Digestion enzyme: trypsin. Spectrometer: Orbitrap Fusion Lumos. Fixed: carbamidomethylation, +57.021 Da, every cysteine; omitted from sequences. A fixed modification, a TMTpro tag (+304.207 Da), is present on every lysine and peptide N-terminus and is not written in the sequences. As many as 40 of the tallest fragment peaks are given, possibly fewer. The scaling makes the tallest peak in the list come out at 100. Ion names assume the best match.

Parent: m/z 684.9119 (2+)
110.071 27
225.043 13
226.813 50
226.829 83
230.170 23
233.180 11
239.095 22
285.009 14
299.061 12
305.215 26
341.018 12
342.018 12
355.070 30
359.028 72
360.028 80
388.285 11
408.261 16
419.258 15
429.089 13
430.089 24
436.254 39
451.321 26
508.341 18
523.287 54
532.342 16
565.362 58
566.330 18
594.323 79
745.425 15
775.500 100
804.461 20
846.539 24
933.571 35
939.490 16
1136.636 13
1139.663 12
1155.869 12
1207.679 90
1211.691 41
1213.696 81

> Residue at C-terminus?
Lysine [K].

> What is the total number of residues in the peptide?
Length: 8 residues.

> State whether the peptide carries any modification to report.
No, nothing to report.

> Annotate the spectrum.
| m/z | ion |
|---|---|
| 451.321 | y1 +K |
| 508.341 | y2 +G |
| 565.362 | y3 +G |
| 775.500 | y5 +PI |
| 846.539 | y6 +A |
| 933.571 | y7 +S |
| 436.254 | b1 +M |
| 523.287 | b2 +S |
| 594.323 | b3 +A |
| 804.461 | b5 +PI |
| 408.261 | a1 |
| 566.330 | a3 |
| 305.215 | intact tag |

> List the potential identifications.
1. MSAPIGGK, 99%

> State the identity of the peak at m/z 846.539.
m/z 846.539 represents y6, namely the last 6 residues (APIGGK), charge 1+.

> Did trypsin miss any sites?
Missed cleavages: none.

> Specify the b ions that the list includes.
b1, b2, b3 and b5.